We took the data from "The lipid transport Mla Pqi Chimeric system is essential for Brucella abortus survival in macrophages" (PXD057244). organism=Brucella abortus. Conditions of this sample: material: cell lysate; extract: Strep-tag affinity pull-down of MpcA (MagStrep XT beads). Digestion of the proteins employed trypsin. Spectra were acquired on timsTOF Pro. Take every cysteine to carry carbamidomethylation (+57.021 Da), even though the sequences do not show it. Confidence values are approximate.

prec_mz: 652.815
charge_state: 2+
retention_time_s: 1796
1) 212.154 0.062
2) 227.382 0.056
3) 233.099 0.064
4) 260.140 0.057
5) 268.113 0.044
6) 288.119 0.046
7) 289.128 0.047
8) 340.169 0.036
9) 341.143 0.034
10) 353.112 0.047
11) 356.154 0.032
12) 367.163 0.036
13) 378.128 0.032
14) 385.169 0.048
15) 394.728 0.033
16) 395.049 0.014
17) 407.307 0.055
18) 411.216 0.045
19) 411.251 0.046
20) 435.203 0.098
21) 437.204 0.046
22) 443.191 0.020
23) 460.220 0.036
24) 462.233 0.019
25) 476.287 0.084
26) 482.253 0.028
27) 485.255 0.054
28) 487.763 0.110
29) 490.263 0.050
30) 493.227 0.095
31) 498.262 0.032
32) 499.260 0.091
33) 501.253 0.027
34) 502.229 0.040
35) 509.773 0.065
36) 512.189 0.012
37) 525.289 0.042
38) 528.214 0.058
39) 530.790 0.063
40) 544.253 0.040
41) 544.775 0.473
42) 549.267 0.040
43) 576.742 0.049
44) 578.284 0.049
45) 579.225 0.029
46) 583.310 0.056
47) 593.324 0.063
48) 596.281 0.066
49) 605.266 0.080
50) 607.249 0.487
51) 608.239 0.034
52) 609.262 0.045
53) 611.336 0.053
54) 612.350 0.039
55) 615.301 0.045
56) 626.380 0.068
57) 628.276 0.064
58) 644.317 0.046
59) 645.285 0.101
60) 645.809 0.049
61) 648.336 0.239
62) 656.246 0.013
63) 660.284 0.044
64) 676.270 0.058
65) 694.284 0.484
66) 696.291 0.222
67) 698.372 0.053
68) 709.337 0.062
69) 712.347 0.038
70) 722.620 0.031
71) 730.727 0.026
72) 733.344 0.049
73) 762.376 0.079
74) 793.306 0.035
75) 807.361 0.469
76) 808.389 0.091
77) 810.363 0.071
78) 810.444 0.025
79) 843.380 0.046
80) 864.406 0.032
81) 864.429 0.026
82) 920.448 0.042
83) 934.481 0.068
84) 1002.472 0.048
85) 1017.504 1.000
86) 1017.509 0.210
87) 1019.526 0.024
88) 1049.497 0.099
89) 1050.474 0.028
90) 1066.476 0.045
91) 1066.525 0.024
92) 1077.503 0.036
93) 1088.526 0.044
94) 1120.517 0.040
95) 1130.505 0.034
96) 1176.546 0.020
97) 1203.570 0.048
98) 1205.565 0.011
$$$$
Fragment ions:
- 435.203: y3 +EMR
- 607.249: y5 +GD
- 694.284: y6 +S
- 807.361: y7 +L
- 920.448: y8 +L
- 1017.504: y9 +P
- 544.775: y10 2+ +A
- 1203.570: y11 +D
- 288.119: b3 +TDA
- 385.169: b4 +P
- 498.262: b5 +L
- 611.336: b6 +L
- 698.372: b7 +S
- 1130.505: b11
- 289.128: y2-NH3
- 676.270: y6-H2O
- 367.163: b4-H2O
- 593.324: b6-H2O
- 583.310: internal PLLSGD
First choice: TDAPLLSGDEMR, probability 99%
Mods: none; Theoretical neutral mass: 1303.6078 Da; Matched intensity: 46%; Bond coverage: 9 of 11; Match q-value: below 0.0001; Species: Brucella abortus; Residues the ladder does not order: G8-D9, E10-M11